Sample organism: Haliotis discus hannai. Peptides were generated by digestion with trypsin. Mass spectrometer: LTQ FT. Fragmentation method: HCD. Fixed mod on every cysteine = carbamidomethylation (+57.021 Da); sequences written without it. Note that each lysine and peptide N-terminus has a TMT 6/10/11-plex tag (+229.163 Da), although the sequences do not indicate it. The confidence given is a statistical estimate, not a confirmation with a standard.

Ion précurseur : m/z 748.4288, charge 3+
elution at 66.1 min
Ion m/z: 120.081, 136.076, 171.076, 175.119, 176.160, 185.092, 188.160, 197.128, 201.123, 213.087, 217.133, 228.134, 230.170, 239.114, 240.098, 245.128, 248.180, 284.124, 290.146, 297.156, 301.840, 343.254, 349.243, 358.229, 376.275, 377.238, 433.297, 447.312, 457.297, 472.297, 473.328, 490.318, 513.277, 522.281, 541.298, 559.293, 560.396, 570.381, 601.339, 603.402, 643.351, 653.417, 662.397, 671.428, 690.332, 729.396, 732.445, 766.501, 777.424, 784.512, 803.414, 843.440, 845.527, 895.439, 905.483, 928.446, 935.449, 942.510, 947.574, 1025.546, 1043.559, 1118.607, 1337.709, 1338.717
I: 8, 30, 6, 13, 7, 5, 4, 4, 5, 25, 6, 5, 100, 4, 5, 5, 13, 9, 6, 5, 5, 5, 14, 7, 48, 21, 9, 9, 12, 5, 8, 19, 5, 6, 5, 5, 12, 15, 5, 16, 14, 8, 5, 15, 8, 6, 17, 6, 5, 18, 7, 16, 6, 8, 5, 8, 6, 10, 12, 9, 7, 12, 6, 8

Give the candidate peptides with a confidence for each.
LEEQGGVTVQQIEINK (confidence 0.99)

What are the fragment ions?
230.170 -> whole tag; 343.254 -> b1; 376.275 -> y1; 472.297 -> b2; 490.318 -> y2; 601.339 -> b3; 603.402 -> y3; 729.396 -> b4; 732.445 -> y4; 843.440 -> b6; 845.527 -> y5; 942.510 -> b7; 1025.546 -> b8-H2O; 1043.559 -> b8